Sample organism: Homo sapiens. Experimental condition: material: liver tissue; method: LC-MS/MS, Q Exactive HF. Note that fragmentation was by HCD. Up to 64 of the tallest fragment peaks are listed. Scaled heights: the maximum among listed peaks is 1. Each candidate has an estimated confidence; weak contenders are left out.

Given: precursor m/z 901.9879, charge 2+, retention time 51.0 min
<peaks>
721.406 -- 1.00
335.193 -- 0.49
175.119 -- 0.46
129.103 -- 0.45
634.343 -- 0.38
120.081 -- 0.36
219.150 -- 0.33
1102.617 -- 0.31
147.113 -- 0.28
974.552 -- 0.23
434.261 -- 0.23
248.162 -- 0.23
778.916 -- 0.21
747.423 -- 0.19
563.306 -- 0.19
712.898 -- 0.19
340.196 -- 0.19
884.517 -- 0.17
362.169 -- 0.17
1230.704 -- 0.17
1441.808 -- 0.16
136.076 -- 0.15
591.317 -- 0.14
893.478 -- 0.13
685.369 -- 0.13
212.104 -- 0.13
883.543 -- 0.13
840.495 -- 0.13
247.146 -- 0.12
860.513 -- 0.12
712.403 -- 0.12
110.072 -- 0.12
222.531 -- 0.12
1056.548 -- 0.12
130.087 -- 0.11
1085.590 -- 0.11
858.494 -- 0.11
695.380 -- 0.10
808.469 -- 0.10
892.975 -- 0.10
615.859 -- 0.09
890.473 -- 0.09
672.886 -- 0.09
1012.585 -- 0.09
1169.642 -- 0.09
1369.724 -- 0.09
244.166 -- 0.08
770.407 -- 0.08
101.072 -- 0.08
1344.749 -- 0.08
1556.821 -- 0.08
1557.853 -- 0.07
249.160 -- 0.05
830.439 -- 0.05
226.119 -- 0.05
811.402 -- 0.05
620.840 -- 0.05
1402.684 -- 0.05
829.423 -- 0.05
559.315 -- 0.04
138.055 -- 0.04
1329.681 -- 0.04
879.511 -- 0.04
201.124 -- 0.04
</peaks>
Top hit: FVDPNKQNLIAEVSTK (prob. 0.99)
Modifications: none
Formula: C80H131N21O26
Protein match: Carbamoyl-phosphate synthase [ammonia], mitochondrial (CPS1, P31327)
Order taken from the database: F1-V2
Fragment annotation:
101.072 imm Q
120.081 imm F
129.103 y1-H2O
130.087 y1-NH3
147.113 y1
212.104 internal-PN
219.150 a2
247.146 b2
248.162 y2
335.193 y3
362.169 b3
434.261 y4
563.306 y5
615.859 y11^2
620.840 b11^2
634.343 y6
672.886 y12^2
685.369 b12^2
712.403 y13-H2O^2
712.898 y13-NH3^2
721.406 y13^2
747.423 y7
770.407 y14-NH3^2
778.916 y14^2
811.402 b7-H2O
829.423 b7
860.513 y8
892.975 precursor-H2O^2
893.478 precursor-NH3^2
974.552 y9
1056.548 b9
1085.590 y10-NH3
1102.617 y10
1169.642 b10
1230.704 y11
1344.749 y12
1369.724 b12
1441.808 y13
1556.821 y14